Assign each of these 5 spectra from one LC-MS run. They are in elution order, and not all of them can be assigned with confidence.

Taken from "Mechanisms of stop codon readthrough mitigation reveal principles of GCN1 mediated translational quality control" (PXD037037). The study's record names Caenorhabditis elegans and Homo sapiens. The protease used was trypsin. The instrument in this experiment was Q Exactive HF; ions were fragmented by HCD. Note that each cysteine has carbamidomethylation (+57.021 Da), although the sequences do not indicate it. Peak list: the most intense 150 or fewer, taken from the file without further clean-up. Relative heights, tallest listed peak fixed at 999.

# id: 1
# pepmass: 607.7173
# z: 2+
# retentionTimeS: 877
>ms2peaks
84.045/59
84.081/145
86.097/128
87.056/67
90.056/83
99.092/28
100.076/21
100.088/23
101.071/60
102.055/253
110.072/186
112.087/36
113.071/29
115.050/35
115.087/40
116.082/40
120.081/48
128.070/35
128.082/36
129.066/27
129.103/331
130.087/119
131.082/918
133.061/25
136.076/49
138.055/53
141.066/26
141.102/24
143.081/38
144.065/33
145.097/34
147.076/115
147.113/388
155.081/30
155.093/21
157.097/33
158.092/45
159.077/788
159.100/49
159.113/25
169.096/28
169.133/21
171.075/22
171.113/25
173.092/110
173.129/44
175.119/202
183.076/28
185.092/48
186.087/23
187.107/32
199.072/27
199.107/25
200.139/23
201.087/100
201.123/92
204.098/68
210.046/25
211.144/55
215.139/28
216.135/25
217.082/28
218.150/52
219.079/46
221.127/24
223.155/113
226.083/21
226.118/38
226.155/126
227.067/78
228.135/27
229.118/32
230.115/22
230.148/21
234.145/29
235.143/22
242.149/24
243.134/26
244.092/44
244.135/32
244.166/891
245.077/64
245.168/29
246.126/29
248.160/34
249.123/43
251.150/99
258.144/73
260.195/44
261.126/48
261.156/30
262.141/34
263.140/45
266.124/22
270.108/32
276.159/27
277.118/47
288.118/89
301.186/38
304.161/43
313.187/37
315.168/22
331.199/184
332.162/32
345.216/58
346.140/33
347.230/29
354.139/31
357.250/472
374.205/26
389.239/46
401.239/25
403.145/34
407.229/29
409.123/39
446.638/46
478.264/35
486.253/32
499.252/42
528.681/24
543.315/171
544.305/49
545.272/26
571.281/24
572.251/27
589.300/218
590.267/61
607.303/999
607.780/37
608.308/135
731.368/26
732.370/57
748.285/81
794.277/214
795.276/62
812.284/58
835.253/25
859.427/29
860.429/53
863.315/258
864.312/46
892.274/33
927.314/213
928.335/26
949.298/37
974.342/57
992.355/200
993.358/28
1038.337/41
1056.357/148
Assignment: not identified

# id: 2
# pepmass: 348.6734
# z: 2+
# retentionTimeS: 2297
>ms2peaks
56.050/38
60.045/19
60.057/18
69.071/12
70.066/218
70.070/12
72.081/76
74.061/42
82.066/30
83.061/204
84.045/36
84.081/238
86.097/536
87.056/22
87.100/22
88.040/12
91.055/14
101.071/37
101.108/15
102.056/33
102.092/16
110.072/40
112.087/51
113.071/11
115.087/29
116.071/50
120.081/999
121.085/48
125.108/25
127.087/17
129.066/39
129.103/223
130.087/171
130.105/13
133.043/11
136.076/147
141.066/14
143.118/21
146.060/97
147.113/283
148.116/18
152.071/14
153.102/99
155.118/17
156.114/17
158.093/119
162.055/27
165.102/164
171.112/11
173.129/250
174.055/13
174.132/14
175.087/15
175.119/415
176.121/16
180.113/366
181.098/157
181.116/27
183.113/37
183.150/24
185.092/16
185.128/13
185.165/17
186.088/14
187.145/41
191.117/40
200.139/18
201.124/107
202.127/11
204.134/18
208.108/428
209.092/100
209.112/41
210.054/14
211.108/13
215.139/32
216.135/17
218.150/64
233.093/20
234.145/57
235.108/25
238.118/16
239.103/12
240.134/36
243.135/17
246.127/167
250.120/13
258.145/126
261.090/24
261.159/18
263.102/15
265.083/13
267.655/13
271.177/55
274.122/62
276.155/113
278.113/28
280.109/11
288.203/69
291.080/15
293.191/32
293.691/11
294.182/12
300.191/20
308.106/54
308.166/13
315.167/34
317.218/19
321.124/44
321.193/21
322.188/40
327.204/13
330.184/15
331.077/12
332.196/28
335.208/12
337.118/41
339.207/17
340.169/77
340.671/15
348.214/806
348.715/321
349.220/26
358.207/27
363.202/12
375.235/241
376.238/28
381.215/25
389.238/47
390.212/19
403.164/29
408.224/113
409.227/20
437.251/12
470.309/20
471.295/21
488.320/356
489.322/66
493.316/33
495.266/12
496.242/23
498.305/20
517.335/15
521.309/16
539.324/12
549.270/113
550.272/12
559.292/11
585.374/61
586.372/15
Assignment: unassigned

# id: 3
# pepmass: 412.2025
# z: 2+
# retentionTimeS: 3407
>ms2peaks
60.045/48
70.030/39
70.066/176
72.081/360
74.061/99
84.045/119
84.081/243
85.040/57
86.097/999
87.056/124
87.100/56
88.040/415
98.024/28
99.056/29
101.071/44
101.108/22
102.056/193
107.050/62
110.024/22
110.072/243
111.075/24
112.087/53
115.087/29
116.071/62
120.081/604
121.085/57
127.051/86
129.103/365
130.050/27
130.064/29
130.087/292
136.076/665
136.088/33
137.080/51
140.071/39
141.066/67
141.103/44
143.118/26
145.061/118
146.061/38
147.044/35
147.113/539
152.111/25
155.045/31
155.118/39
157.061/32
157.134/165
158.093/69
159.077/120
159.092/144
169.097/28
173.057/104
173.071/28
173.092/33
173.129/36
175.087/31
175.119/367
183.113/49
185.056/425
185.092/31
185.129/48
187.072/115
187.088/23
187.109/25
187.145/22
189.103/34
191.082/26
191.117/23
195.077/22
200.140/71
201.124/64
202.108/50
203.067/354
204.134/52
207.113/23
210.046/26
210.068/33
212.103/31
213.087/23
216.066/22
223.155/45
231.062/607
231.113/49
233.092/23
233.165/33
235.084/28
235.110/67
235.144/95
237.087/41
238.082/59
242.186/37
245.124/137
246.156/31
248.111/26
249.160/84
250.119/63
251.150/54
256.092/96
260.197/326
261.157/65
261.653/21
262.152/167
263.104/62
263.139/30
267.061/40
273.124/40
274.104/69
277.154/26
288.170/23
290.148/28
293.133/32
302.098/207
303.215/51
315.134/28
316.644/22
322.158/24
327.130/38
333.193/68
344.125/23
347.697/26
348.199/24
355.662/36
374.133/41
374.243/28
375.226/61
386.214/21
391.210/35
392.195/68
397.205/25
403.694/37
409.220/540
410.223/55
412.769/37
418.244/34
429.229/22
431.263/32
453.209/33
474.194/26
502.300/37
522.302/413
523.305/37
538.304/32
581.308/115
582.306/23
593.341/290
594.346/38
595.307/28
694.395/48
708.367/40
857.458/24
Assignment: DDALFSR (prob. 95%)
Precursor error: +4.0 ppm
Assignments:
86.097  imm L/I
231.062  b2
120.081  imm F
409.220  y3
88.040  a1
522.302  y4
175.119  y1
203.067  a2
593.341  y5
302.098  b3
262.152  y2
157.134  AL-CO internal
245.124  y2-NH3
159.077  DA-CO internal
187.072  DA internal
158.093  y1-NH3
274.104  a3
392.195  y3-NH3
235.110  FS internal
121.085  imm F 13C
87.100  imm L/I 13C
410.223  y3 13C
112.087  imm R-NH3
60.045  imm S
185.129  AL internal
708.367  y6
594.346  y5 13C
523.305  y4 13C
391.210  y3-H2O
288.170  y5-H2O++
207.113  FS-CO internal
261.653  y4++

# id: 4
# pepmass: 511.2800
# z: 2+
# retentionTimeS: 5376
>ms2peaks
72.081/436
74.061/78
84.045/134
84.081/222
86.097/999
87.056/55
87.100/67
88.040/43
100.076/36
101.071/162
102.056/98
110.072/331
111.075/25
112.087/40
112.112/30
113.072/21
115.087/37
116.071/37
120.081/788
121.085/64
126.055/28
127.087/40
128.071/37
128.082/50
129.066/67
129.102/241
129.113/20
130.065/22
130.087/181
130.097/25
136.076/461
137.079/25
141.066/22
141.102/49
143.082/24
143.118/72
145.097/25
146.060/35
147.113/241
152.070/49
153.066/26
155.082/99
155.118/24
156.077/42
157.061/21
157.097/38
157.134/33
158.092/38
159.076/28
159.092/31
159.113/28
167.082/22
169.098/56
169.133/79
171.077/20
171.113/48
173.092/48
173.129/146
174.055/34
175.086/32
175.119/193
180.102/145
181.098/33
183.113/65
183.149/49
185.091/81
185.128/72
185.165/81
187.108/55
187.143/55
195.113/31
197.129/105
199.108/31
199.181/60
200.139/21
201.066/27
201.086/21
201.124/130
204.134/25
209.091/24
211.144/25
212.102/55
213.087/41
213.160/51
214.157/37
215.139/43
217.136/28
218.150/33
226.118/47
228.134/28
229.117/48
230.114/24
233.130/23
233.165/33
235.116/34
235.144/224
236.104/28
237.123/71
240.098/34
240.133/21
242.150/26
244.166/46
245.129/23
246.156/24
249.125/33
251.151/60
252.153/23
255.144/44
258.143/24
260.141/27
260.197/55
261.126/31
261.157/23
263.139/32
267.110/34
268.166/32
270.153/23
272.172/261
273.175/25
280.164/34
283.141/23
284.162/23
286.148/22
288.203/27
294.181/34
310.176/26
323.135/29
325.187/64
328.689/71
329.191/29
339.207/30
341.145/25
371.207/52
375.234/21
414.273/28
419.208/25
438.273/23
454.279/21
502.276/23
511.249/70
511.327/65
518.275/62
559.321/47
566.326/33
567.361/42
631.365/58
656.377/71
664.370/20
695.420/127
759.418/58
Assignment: YVQIVM[Oxidation]PR (prob. 60%)
Assignments:
86.097  imm L/I
136.076  imm Y
72.081  imm V
272.172  y2
235.144  a2
175.119  y1
101.071  imm Q
84.045  imm Q-NH3
695.420  y6-CH4SO
87.100  imm L/I 13C
518.275  y4
631.365  y5
759.418  y6
255.144  y2-NH3
567.361  y5-CH4SO
112.087  imm R-NH3
158.092  y1-NH3
263.139  b2
273.175  y2 13C
419.208  y3
137.079  imm Y 13C
502.276  p-H2O++
245.129  b2-H2O
454.279  y4-CH4SO
129.113  imm R

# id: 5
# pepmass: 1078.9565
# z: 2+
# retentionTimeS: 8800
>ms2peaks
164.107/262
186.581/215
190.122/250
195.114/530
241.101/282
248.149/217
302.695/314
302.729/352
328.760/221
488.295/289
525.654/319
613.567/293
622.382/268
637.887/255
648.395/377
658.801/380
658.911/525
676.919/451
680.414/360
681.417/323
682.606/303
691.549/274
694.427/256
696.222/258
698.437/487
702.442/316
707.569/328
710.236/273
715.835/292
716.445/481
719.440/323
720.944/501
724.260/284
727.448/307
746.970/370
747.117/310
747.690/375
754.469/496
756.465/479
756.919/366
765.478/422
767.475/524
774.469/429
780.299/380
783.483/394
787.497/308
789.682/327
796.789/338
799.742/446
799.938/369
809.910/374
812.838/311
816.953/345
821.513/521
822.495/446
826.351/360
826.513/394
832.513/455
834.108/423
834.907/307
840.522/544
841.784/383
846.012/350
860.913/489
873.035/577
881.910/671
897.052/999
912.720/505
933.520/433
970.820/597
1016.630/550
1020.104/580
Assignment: EQGSDEISHHEKMEEEDK (prob. 60%)
Assignments:
780.299  y6